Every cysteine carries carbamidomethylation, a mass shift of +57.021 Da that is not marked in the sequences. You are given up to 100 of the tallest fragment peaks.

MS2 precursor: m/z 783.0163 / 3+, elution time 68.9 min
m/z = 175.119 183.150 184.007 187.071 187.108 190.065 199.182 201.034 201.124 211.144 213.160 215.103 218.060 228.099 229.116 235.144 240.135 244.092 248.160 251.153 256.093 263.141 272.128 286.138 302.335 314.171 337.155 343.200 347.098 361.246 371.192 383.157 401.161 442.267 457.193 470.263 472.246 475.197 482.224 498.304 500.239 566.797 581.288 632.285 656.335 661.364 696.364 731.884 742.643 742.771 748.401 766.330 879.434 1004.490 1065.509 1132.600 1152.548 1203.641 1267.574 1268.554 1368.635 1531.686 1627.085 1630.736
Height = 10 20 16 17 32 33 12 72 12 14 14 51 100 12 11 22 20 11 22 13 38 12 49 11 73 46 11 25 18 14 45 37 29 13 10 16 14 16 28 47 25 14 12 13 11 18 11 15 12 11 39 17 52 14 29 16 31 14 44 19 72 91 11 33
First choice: GCEGVDVVYTDSWMSYHITK
Confidence: confident
Calculated mass: 2346.0297 Da | Explained intensity: 44% | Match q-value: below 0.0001 | Protein match: ornithine carbamoyltransferase (QR46_4600, A0A132NMX2) | Location: 248-267 | Taxon: Giardia duodenalis | Measured neutral mass: 2346.027 Da
What each peak is: 218.060 [b2] | 1531.686 [y12] | 1368.635 [y11] | 879.434 [y7] | 498.304 [y4] | 314.171 [int VDV] | 371.192 [int GVDV] | 1267.574 [y10] | 748.401 [y6] | 1630.736 [y13] | 190.065 [a2] | 1152.548 [y9] | 1065.509 [y8] | 248.160 [y2] | 661.364 [y5] | 347.098 [b3] | 361.246 [y3] | 286.138 [int EGV]

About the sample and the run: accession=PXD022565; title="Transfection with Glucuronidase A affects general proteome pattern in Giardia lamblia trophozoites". The sample originates from Giardia duodenalis assemblage B. The protein sample was treated with trypsin for digestion. Measured on Q Exactive HF (HCD).